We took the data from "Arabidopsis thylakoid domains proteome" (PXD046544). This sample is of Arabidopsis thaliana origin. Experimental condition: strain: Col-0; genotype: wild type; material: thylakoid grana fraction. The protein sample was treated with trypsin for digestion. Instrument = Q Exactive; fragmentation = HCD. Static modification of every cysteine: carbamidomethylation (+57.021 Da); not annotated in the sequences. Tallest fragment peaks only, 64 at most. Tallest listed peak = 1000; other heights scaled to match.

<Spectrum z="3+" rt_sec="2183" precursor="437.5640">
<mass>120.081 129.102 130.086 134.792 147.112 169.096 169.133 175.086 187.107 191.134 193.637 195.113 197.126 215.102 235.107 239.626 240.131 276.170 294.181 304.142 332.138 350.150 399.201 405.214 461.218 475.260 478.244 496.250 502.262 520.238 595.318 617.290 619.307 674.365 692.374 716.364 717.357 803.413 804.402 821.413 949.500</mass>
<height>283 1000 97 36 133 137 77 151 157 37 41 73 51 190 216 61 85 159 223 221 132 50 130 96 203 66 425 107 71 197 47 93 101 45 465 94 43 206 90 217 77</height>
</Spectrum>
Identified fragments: y1 +K at 147.112; y2 +F at 294.181; y3 +W[+15.9949] at 496.250; y4 +V at 595.318; y5 +P at 692.374; y6 +E at 821.413; y7 +K at 949.500; y7(2+) at 475.260; b2 +VD at 215.102; b5 +FKE at 619.307; b6 +P at 716.364; y1-H2O at 129.102; y1-NH3 at 130.086; y2-H2O at 276.170; y3-H2O at 478.244; y6-H2O at 803.413; y6-NH3 at 804.402; a2 at 187.107; PVW[+15.9949] internal at 399.201; FKE internal at 405.214; FKEP internal at 502.262; DFKE internal at 520.238; Imm-F at 120.081
Candidates:
#1 VDFKEPVW[+15.9949]FK: fairly confident, 90%
Formula: C65H91N13O16 | Monoisotopic mass: 1309.6707 Da | Precursor error: -0.4 ppm | From protein: Chlorophyll a-b binding protein 3, chloroplastic (LHCB3, Q9S7M0) | Residues: 122-131 | Measured neutral mass: 1309.670 Da